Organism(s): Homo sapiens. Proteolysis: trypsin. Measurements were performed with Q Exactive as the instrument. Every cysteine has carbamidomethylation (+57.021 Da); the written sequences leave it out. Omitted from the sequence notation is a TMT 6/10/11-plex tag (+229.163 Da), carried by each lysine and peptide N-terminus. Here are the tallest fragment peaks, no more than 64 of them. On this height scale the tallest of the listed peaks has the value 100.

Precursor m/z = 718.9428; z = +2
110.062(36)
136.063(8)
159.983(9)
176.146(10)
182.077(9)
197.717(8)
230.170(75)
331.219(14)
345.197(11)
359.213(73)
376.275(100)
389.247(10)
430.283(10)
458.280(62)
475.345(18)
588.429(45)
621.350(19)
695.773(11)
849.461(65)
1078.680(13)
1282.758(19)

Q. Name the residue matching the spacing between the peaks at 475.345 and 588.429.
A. A residue mass of 113.084, that of leucine or isoleucine (L/I), matches the observed gap of 113.084.

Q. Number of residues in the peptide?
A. Peptide length = 8 residues.

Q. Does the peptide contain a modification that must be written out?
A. No, none.

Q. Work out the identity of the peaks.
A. 376.275 y1; 475.345 y2; 588.429 y3; 1078.680 y7; 359.213 b1; 458.280 b2; 621.350 b3; 849.461 b5; 331.219 a1; 430.283 a2; 230.170 tag ion

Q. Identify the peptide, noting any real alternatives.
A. EVYLDLVK
Confidence: 99%

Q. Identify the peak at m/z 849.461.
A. m/z 849.461 = b5; the first 5 residues (EVYLD), charge 1+.